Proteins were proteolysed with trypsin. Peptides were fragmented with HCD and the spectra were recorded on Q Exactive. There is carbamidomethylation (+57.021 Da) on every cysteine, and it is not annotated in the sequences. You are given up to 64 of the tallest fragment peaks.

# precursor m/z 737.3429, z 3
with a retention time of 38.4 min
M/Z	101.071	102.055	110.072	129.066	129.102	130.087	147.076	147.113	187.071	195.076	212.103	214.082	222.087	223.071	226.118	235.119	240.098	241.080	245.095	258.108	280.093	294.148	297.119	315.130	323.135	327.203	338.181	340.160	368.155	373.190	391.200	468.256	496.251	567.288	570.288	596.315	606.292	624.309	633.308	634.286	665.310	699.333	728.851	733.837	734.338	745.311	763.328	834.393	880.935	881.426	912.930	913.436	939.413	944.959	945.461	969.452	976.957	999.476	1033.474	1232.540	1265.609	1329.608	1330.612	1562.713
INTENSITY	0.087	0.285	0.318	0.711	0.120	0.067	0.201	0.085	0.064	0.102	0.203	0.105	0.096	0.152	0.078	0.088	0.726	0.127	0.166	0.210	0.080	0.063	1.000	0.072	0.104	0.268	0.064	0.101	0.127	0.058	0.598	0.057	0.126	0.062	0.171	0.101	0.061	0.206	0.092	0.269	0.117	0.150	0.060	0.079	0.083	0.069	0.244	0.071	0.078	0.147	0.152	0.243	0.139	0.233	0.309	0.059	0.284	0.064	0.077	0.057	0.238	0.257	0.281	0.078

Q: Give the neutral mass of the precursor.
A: First m/z − 1.00728, then × 3: 2209.007 Da.

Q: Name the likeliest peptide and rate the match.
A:
1. EQGAGTTVHPGAAGNVEGGEPM[Oxidation]K [99%]

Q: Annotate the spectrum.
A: 147.113 y1 | 294.148 y2 | 391.200 y3 | 634.286 y6 | 763.328 y7 | 1329.608 y14 | 665.310 y14²⁺ | 733.837 y15²⁺ | 912.930 y19²⁺ | 976.957 y21²⁺ | 258.108 b2 | 315.130 b3 | 129.102 y1-H2O | 130.087 y1-NH3 | 327.203 y3-CH4SO | 373.190 y3-H2O | 570.288 y6-CH4SO | 699.333 y7-CH4SO | 745.311 y7-H2O | 1265.609 y14-CH4SO | 633.308 y14-CH4SO²⁺ | 880.935 y19-CH4SO²⁺ | 944.959 y21-CH4SO²⁺ | 240.098 b2-H2O | 241.080 b2-NH3 | 297.119 b3-H2O | 368.155 b4-H2O | 1330.612 b15-H2O | 102.055 a1 | 129.066 GA internal | 187.071 EG internal | 226.118 PGA internal | 235.119 HP internal | 245.095 PM[Oxidation] internal | 338.181 TVH internal | 101.071 immonium Q | 110.072 immonium H | 734.338 y15²⁺ M+1 | 913.436 y19²⁺ M+1 | 945.461 y21-CH4SO²⁺ M+1